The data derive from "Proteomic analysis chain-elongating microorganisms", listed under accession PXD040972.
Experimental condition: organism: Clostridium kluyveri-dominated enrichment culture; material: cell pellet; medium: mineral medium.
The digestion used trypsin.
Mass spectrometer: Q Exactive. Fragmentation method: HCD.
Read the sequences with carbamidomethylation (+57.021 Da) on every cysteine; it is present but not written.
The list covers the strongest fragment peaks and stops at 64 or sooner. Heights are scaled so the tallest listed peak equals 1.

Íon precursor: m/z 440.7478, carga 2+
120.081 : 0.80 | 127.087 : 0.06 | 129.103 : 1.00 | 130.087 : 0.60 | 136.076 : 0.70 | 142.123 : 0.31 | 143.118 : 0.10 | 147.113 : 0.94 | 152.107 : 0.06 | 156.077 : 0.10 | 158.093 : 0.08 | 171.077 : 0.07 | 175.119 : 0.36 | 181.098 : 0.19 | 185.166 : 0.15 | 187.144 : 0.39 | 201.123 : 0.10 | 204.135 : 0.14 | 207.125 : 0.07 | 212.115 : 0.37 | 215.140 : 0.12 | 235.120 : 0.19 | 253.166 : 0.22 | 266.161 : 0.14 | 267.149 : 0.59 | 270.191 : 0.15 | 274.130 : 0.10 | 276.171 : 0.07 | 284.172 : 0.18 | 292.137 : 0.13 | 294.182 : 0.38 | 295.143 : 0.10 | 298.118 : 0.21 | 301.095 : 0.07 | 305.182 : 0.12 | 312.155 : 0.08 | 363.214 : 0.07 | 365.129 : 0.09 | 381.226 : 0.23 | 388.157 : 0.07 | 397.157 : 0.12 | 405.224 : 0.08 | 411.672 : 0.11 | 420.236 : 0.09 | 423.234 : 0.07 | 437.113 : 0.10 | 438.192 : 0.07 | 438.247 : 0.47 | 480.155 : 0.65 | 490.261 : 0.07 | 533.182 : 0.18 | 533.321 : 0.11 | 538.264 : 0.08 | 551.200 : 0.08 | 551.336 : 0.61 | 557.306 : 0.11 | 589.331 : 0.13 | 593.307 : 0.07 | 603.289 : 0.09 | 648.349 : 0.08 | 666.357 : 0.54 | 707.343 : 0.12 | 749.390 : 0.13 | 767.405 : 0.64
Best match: ITDIGPHK
P(correct): 99%
Mods: none
Molecular formula: C39H65N11O12
Mass error: -0.4 ppm
Explained intensity: 48%
Backbone bonds with an ion: 7 of 7
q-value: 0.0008
Precursor neutral mass: 879.481 Da
Order not shown by the fragments: none
Fragment ions: 129.103 y1-18, 130.087 y1-17, 147.113 y1, 187.144 a2, 215.140 b2, 266.161 y2-18, 267.149 y2-17, 276.171 y5^2, 284.172 y2, 312.155 b3-18, 363.214 y3-18, 381.226 y3, 405.224 int(IGPH), 420.236 y4-18, 438.247 y4, 551.336 y5, 648.349 y6-18, 666.357 y6, 749.390 y7-18, 767.405 y7